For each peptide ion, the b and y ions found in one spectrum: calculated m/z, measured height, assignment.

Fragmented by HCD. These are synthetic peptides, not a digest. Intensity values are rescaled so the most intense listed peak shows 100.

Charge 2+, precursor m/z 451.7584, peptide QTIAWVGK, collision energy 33
x:147.113 i:54.3 annotation:y(1)
x:204.134 i:100.0 annotation:y(2)
x:230.114 i:35.4 annotation:b(2)
x:303.203 i:68.4 annotation:y(3)
x:489.282 i:49.1 annotation:y(4)
x:560.319 i:82.7 annotation:y(5)
x:673.403 i:51.2 annotation:y(6)
x:774.451 i:5.9 annotation:y(7)

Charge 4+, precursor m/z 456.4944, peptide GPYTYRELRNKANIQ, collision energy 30
x:147.076 i:87.0 annotation:y(1)
x:155.081 i:36.0 annotation:b(2)
x:260.160 i:9.9 annotation:y(2)
x:318.145 i:3.2 annotation:b(3)
x:374.203 i:0.6 annotation:y(3)
x:419.193 i:1.3 annotation:b(4)
x:468.928 i:2.6 annotation:y(11) 3+
x:478.785 i:12.3 annotation:y(8) 2+
x:483.925 i:1.9 annotation:b(12) 3+
x:502.611 i:29.4 annotation:y(12) 3+
x:521.939 i:6.7 annotation:b(13) 3+
x:556.965 i:100.0 annotation:y(13) 3+
x:559.634 i:4.7 annotation:b(14) 3+
x:589.316 i:11.5 annotation:y(14) 3+
x:625.817 i:1.6 annotation:b(10) 2+
x:689.865 i:2.7 annotation:b(11) 2+
x:725.383 i:5.5 annotation:b(12) 2+
x:738.357 i:2.6 annotation:b(6)
x:753.413 i:10.4 annotation:y(12) 2+
x:782.405 i:21.9 annotation:b(13) 2+
x:867.400 i:2.3 annotation:b(7)

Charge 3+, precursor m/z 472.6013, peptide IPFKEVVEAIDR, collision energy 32
x:175.119 i:36.2 annotation:y(1)
x:202.119 i:3.5 annotation:y(3) 2+
x:211.144 i:7.5 annotation:b(2)
x:237.637 i:2.6 annotation:y(4) 2+
x:290.146 i:24.2 annotation:y(2)
x:351.693 i:3.2 annotation:y(6) 2+
x:357.713 i:1.6 annotation:b(6) 2+
x:358.213 i:2.3 annotation:b(3)
x:401.227 i:5.2 annotation:y(7) 2+
x:403.230 i:30.0 annotation:y(3)
x:407.247 i:0.7 annotation:b(7) 2+
x:471.768 i:0.3 annotation:b(8) 2+
x:474.267 i:74.5 annotation:y(4)
x:486.307 i:1.2 annotation:b(4)
x:507.287 i:0.3 annotation:b(9) 2+
x:529.796 i:27.9 annotation:y(9) 2+
x:603.310 i:100.0 annotation:y(5)
x:615.350 i:3.8 annotation:b(5)
x:651.856 i:36.9 annotation:y(11) 2+
x:702.378 i:36.5 annotation:y(6)
x:714.419 i:11.2 annotation:b(6)
x:801.446 i:29.0 annotation:y(7)
x:813.487 i:2.4 annotation:b(7)
x:930.489 i:42.0 annotation:y(8)
x:942.529 i:1.0 annotation:b(8)
x:1013.567 i:1.0 annotation:b(9)
x:1058.584 i:16.1 annotation:y(9)
x:1205.652 i:3.9 annotation:y(10)

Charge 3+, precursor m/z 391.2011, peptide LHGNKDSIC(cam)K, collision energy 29
x:147.113 i:27.2 annotation:y(1)
x:251.150 i:50.5 annotation:b(2)
x:307.143 i:100.0 annotation:y(2)
x:420.228 i:20.5 annotation:y(3)
x:461.227 i:33.7 annotation:y(8) 2+
x:507.260 i:55.9 annotation:y(4)
x:529.756 i:46.0 annotation:y(9) 2+
x:622.286 i:42.0 annotation:y(5)
x:921.446 i:7.3 annotation:y(8)

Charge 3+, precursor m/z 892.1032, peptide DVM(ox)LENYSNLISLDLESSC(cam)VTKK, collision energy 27
x:147.113 i:3.1 annotation:y(1)
x:215.103 i:21.4 annotation:b(2)
x:275.208 i:3.9 annotation:y(2)
x:362.138 i:100.0 annotation:b(3)
x:376.255 i:5.6 annotation:y(3)
x:475.222 i:19.6 annotation:b(4)
x:583.790 i:4.5 annotation:y(10) 2+
x:604.265 i:10.9 annotation:b(5)
x:683.848 i:11.5 annotation:y(12) 2+
x:722.387 i:3.4 annotation:y(6)
x:740.390 i:6.2 annotation:y(13) 2+
x:809.419 i:12.0 annotation:y(7)
x:853.953 i:5.9 annotation:y(15) 2+
x:881.371 i:5.9 annotation:b(7)
x:897.469 i:41.5 annotation:y(16) 2+
x:938.461 i:7.4 annotation:y(8)
x:979.001 i:31.5 annotation:y(17) 2+
x:1036.022 i:59.0 annotation:y(18) 2+
x:1051.545 i:11.1 annotation:y(9)
x:1100.544 i:59.1 annotation:y(19) 2+
x:1157.086 i:46.8 annotation:y(20) 2+
x:1166.572 i:14.5 annotation:y(10)
x:1230.604 i:9.4 annotation:y(21) 2+
x:1366.688 i:31.6 annotation:y(12)
x:1479.772 i:10.4 annotation:y(13)

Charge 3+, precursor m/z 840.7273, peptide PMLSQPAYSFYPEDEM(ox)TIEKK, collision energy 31
x:147.113 i:17.1 annotation:y(1)
x:229.101 i:62.8 annotation:b(2)
x:275.208 i:18.3 annotation:y(2)
x:342.185 i:33.3 annotation:b(3)
x:404.250 i:13.2 annotation:y(3)
x:429.217 i:11.7 annotation:b(4)
x:517.334 i:7.1 annotation:y(4)
x:557.275 i:57.4 annotation:b(5)
x:618.295 i:49.9 annotation:y(10) 2+
x:618.382 i:7.7 annotation:y(5)
x:699.826 i:16.4 annotation:y(11) 2+
x:725.365 i:17.2 annotation:b(7)
x:888.428 i:12.9 annotation:b(8)
x:894.460 i:13.9 annotation:y(7)
x:975.460 i:20.4 annotation:b(9)
x:982.453 i:15.4 annotation:y(16) 2+
x:1009.487 i:16.4 annotation:y(8)
x:1122.529 i:14.1 annotation:b(10)
x:1138.530 i:11.5 annotation:y(9)
x:1235.582 i:100.0 annotation:y(10)
x:1398.646 i:11.5 annotation:y(11)

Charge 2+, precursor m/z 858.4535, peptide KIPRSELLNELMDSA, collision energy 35
x:177.087 i:37.9 annotation:y(2)
x:242.186 i:19.7 annotation:b(2)
x:292.114 i:14.0 annotation:y(3)
x:412.753 i:3.4 annotation:b(7) 2+
x:423.154 i:10.5 annotation:y(4)
x:469.295 i:10.3 annotation:b(8) 2+
x:495.340 i:5.7 annotation:b(4)
x:526.317 i:28.8 annotation:b(9) 2+
x:536.238 i:3.7 annotation:y(5)
x:590.838 i:100.0 annotation:b(10) 2+
x:647.380 i:32.1 annotation:b(11) 2+
x:711.415 i:20.1 annotation:b(6)
x:712.900 i:6.3 annotation:b(12) 2+
x:770.414 i:18.1 annotation:b(13) 2+
x:813.930 i:3.3 annotation:b(14) 2+
x:824.499 i:22.0 annotation:b(7)
x:937.583 i:31.3 annotation:b(8)
x:1051.626 i:24.0 annotation:b(9)
x:1180.668 i:54.4 annotation:b(10)
x:1293.753 i:18.9 annotation:b(11)
x:1424.793 i:4.7 annotation:b(12)
x:1474.721 i:14.9 annotation:y(13)
x:1539.820 i:1.4 annotation:b(13)

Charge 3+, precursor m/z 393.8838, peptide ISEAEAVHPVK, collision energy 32
x:147.113 i:36.2 annotation:y(1)
x:201.123 i:16.5 annotation:b(2)
x:240.650 i:3.4 annotation:y(4) 2+
x:246.181 i:11.7 annotation:y(2)
x:325.703 i:5.3 annotation:y(6) 2+
x:343.234 i:100.0 annotation:y(3)
x:390.224 i:3.0 annotation:y(7) 2+
x:419.209 i:8.9 annotation:b(8) 2+
x:425.743 i:8.3 annotation:y(8) 2+
x:480.293 i:27.3 annotation:y(4)
x:533.780 i:1.1 annotation:y(10) 2+
x:579.361 i:16.2 annotation:y(5)
x:601.283 i:1.6 annotation:b(6)
x:650.398 i:46.5 annotation:y(6)
x:779.441 i:28.6 annotation:y(7)
x:850.478 i:53.5 annotation:y(8)
x:979.521 i:1.3 annotation:y(9)

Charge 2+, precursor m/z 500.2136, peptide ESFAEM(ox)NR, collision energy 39
x:175.119 i:30.9 annotation:y(1)
x:217.082 i:13.4 annotation:b(2)
x:289.162 i:25.5 annotation:y(2)
x:318.642 i:2.7 annotation:y(5) 2+
x:364.150 i:2.8 annotation:b(3)
x:392.176 i:2.2 annotation:y(6) 2+
x:436.197 i:42.2 annotation:y(3)
x:565.240 i:78.3 annotation:y(4)
x:636.277 i:100.0 annotation:y(5)
x:783.345 i:16.3 annotation:y(6)
x:870.377 i:3.5 annotation:y(7)

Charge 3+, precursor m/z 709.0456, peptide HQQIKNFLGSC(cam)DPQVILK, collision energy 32
x:147.113 i:32.5 annotation:y(1)
x:260.197 i:34.5 annotation:y(2)
x:266.125 i:51.1 annotation:b(2)
x:373.281 i:23.2 annotation:y(3)
x:375.206 i:16.8 annotation:b(6) 2+
x:394.183 i:19.9 annotation:b(3)
x:448.741 i:25.1 annotation:b(7) 2+
x:472.349 i:7.4 annotation:y(4)
x:505.283 i:21.3 annotation:b(8) 2+
x:507.267 i:51.8 annotation:b(4)
x:635.362 i:27.1 annotation:b(5)
x:697.461 i:100.0 annotation:y(6)
x:714.838 i:55.9 annotation:b(12) 2+
x:809.935 i:6.2 annotation:y(14) 2+
x:812.488 i:16.1 annotation:y(7)
x:827.394 i:34.3 annotation:b(14) 2+
x:876.928 i:19.8 annotation:b(15) 2+
x:896.474 i:7.1 annotation:b(7)
x:933.470 i:28.6 annotation:b(16) 2+
x:972.518 i:22.7 annotation:y(8)
x:1009.558 i:6.8 annotation:b(8)
x:1059.550 i:26.6 annotation:y(9)
x:1116.572 i:91.9 annotation:y(10)
x:1229.656 i:17.3 annotation:y(11)

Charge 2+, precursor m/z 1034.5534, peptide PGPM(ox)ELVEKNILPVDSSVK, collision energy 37
x:147.113 i:17.7 annotation:y(1)
x:155.081 i:16.2 annotation:b(2)
x:246.181 i:7.7 annotation:y(2)
x:252.134 i:5.1 annotation:b(3)
x:333.213 i:6.2 annotation:y(3)
x:399.170 i:21.1 annotation:b(4)
x:420.245 i:32.5 annotation:y(4)
x:528.212 i:19.6 annotation:b(5)
x:535.272 i:26.9 annotation:y(5)
x:641.296 i:16.8 annotation:b(6)
x:731.393 i:100.0 annotation:y(7)
x:740.365 i:19.7 annotation:b(7)
x:844.477 i:20.9 annotation:y(8)
x:869.407 i:8.7 annotation:b(8)
x:957.516 i:5.7 annotation:y(17) 2+
x:1071.604 i:17.0 annotation:y(10)
x:1199.699 i:7.5 annotation:y(11)
x:1328.742 i:15.6 annotation:y(12)

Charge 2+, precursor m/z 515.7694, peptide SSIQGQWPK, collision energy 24
x:147.113 i:4.7 annotation:y(1)
x:175.071 i:14.5 annotation:b(2)
x:244.166 i:26.9 annotation:y(2)
x:288.155 i:10.5 annotation:b(3)
x:372.195 i:11.9 annotation:y(6) 2+
x:416.214 i:11.6 annotation:b(4)
x:428.737 i:55.8 annotation:y(7) 2+
x:430.245 i:11.7 annotation:y(3)
x:472.253 i:4.8 annotation:y(8) 2+
x:473.235 i:1.6 annotation:b(5)
x:558.303 i:4.4 annotation:y(4)
x:601.294 i:2.7 annotation:b(6)
x:615.325 i:93.6 annotation:y(5)
x:743.383 i:100.0 annotation:y(6)
x:787.373 i:6.8 annotation:b(7)
x:856.468 i:23.9 annotation:y(7)
x:884.426 i:1.2 annotation:b(8)
x:943.500 i:2.0 annotation:y(8)

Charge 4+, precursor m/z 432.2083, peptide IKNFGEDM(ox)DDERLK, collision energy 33
x:147.113 i:72.9 annotation:y(1)
x:208.653 i:9.7 annotation:y(3) 2+
x:242.186 i:25.5 annotation:b(2)
x:260.197 i:17.1 annotation:y(2)
x:273.174 i:82.3 annotation:y(4) 2+
x:330.687 i:50.5 annotation:y(5) 2+
x:345.184 i:12.7 annotation:b(6) 2+
x:356.229 i:25.8 annotation:b(3)
x:388.201 i:42.7 annotation:y(6) 2+
x:402.698 i:5.2 annotation:b(7) 2+
x:416.298 i:42.9 annotation:y(3)
x:461.719 i:62.2 annotation:y(7) 2+
x:503.298 i:4.6 annotation:b(4)
x:519.232 i:67.0 annotation:y(8) 2+
x:527.240 i:7.5 annotation:b(13) 3+
x:538.247 i:27.3 annotation:y(13) 3+
x:545.341 i:100.0 annotation:y(4)
x:560.319 i:7.6 annotation:b(5)
x:583.753 i:17.4 annotation:y(9) 2+
x:612.264 i:34.1 annotation:y(10) 2+
x:660.367 i:67.4 annotation:y(5)
x:685.798 i:22.1 annotation:y(11) 2+
x:733.814 i:5.0 annotation:b(12) 2+
x:742.820 i:16.3 annotation:y(12) 2+
x:775.394 i:76.3 annotation:y(6)
x:922.430 i:8.2 annotation:y(7)
x:1037.457 i:7.1 annotation:y(8)
x:1223.521 i:6.5 annotation:y(10)